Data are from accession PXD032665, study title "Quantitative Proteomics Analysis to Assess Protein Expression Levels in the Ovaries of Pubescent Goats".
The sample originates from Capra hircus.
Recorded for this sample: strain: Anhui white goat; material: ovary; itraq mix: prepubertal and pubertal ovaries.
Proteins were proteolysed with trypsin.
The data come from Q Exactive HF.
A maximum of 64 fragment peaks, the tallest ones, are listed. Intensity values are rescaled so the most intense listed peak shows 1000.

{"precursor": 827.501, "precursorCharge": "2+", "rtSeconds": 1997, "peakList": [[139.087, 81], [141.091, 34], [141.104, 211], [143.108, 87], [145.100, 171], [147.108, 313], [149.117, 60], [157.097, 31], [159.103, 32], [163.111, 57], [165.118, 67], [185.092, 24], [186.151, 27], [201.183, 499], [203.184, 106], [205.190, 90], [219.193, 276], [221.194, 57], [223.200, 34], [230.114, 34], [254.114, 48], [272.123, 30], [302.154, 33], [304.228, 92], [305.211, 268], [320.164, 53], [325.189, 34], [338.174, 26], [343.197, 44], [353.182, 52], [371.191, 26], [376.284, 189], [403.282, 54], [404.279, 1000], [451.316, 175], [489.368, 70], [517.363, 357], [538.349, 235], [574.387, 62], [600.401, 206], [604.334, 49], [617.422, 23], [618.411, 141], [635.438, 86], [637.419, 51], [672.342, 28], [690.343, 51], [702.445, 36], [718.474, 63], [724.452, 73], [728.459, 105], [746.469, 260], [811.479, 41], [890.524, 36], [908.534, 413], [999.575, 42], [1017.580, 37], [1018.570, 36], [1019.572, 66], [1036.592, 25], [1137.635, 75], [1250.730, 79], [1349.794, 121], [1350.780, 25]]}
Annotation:
* 451.316 = y1+ +K(itraq8)
* 538.349 = y2+ +S
* 637.419 = y3+ +V
* 724.452 = y4+ +S
* 811.479 = y5+ +S
* 908.534 = y6+ +P
* 1036.592 = y7+ +Q
* 1137.635 = y8+ +T
* 1250.730 = y9+ +L
* 404.279 = b1+ +(itraq8)-V
* 517.363 = b2+ +L
* 618.411 = b3+ +T
* 746.469 = b4+ +Q
* 1017.580 = b7+ +PSS
* 890.524 = y6-H2O+
* 1018.570 = y7-H2O+
* 1019.572 = y7-NH3+
* 600.401 = b3-H2O+
* 728.459 = b4-H2O+
* 999.575 = b7-H2O+
* 376.284 = a1+
* 489.368 = a2+
* 718.474 = a4+
* 157.097 = int. PS-CO
* 185.092 = int. PS
* 230.114 = int. TQ
* 254.114 = int. PSS-H2O
* 272.123 = int. PSS
* 343.197 = int. LTQ
* 371.191 = int. PSSV
* 305.211 = intact tag
Putative peptide: (itraq8)-VLTQPSSVSK(itraq8)
Est. probability: 0.99
Also possible: none
Modifications: an iTRAQ 8-plex tag on the N-terminus and an iTRAQ 8-plex tag on K10; Formula: C59[13C]14H128N18[15N]2O22; Calculated mass: 1652.9922 Da; Share of listed intensity explained: 59%; Bond coverage: 9 of 9; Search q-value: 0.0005; Observed mass: 1652.987 Da; Cleavage: one end was not made by the enzyme